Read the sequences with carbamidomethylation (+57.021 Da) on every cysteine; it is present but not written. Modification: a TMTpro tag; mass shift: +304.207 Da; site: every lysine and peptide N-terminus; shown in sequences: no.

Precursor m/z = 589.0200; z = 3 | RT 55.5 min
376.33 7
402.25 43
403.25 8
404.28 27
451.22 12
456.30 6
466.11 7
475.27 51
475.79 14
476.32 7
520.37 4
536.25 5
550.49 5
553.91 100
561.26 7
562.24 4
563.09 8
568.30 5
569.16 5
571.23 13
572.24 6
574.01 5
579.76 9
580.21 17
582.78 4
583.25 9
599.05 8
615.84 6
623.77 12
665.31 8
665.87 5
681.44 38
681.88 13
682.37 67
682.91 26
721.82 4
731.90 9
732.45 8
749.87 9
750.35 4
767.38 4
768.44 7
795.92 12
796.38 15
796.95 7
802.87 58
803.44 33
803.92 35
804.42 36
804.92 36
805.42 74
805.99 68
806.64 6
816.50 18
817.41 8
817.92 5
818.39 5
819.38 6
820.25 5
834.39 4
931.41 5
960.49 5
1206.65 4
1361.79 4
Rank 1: VPLSDKDVQR
ID confidence: 95%
Elemental formula: C65[13C]14H135N17[15N]4O23 | Calculated mass: 1764.0391 Da | Matched intensity: 30% | Cleavages seen: 5 of 9 | Protein: Uncharacterized protein (KY5_6407c, A0A291QJ05) | Location: 116-125 | Precursor neutral mass: 1764.038 Da
Ions assigned:
376.33 → a1
402.25 → y3
403.25 → y3 13C
404.28 → b1
475.27 → y5²⁺
583.25 → precursor-H2O³⁺
623.77 → y8-H2O²⁺
681.44 → y9²⁺
682.37 → b7²⁺
731.90 → b8²⁺
796.38 → b9²⁺
816.50 → b5
817.41 → b5 13C
1361.79 → y9

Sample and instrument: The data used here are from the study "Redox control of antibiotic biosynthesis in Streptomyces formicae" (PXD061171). The sample was obtained from Streptomyces formicae. Conditions of this sample: material: whole-cell biomass; medium: SFM agar; time: 5 days growth. Proteins were digested with trypsin. Note that the data were acquired on Orbitrap Eclipse with CID fragmentation. Fragment tolerance: 0.5 m/z.